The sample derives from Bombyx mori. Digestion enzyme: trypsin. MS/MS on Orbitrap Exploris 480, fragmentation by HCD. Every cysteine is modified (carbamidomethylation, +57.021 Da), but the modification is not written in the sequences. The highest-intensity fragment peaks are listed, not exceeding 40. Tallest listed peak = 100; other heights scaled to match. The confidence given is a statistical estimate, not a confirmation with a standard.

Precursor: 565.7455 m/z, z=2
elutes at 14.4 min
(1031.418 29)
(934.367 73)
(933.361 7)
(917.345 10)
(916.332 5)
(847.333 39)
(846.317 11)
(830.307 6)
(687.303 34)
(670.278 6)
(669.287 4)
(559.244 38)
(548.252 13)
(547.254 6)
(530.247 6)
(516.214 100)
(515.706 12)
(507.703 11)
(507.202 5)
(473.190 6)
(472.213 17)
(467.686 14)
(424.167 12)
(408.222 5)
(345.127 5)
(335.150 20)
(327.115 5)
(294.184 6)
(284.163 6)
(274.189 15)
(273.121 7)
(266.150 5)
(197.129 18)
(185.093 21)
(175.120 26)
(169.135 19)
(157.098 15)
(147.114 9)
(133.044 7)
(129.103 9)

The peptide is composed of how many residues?
Number of residues: 9.

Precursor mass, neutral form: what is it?
Take the m/z, subtract 1.00728, multiply what remains by 2, and you get 1129.476 Da.

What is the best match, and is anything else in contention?
1. VPSCQSHCR (90%)

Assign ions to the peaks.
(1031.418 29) [y8]
(934.367 73) [y7]
(933.361 7) [unassigned]
(917.345 10) [y7-NH3]
(916.332 5) [unassigned]
(847.333 39) [y6]
(846.317 11) [unassigned]
(830.307 6) [y6-NH3]
(687.303 34) [y5]
(670.278 6) [y5-NH3]
(669.287 4) [y5-H2O]
(559.244 38) [y4]
(548.252 13) [unassigned]
(547.254 6) [unassigned]
(530.247 6) [unassigned]
(516.214 100) [y8++]
(515.706 12) [unassigned]
(507.703 11) [y8-NH3++]
(507.202 5) [y8-H2O++]
(473.190 6) [unassigned]
(472.213 17) [y3]
(467.686 14) [y7++]
(424.167 12) [y6++]
(408.222 5) [unassigned]
(345.127 5) [int PSC]
(335.150 20) [y2]
(327.115 5) [int PSC-H2O]
(294.184 6) [unassigned]
(284.163 6) [b3]
(274.189 15) [unassigned]
(273.121 7) [unassigned]
(266.150 5) [b3-H2O]
(197.129 18) [b2]
(185.093 21) [int PS]
(175.120 26) [y1]
(169.135 19) [a2]
(157.098 15) [int PS-CO]
(147.114 9) [unassigned]
(133.044 7) [imm C(cam)]
(129.103 9) [unassigned]